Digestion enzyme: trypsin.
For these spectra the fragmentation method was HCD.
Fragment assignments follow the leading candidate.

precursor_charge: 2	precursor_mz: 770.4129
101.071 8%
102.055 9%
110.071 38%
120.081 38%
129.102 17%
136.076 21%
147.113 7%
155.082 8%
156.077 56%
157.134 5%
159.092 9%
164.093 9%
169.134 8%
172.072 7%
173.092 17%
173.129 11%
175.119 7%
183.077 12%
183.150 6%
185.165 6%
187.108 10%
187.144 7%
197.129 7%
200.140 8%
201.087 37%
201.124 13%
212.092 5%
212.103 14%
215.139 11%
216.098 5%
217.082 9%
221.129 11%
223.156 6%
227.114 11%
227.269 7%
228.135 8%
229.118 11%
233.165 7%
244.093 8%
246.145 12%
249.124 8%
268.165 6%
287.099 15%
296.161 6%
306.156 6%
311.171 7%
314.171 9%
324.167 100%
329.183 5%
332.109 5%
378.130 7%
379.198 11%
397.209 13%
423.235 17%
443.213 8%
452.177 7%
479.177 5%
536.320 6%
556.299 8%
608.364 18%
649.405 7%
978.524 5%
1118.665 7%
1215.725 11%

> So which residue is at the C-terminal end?
Histidine, H.

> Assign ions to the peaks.
y1	156.08
y2	227.11
y3	324.17
y4	423.24
y5	536.32
y6	649.41
y9	978.52
b2	201.09
b3	314.17
y3-18	306.16
b2-18	183.08
b3-18	296.16
b4-18	397.21
a1	102.06
a2	173.09
internal-VP-28	169.13
internal-LT-28	187.14
internal-VP	197.13
internal-LT	215.14
internal-TF-28	221.13
internal-TF	249.12
internal-VPA	268.17
internal-FDD	378.13
internal-DDVL	443.21
internal-TFDD	479.18
Imm-H	110.07
Imm-F	120.08

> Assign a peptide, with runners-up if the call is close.
1. EALTFDDVLLVPAH (0.90)

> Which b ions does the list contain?
b2 and b3.

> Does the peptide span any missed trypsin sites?
None.

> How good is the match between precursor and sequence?
m/z (calc) = 770.4063; error = +8.6 ppm.

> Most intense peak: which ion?
The peak at m/z 324.167 is assigned to y3, which represents the last 3 residues (PAH), charge 1+.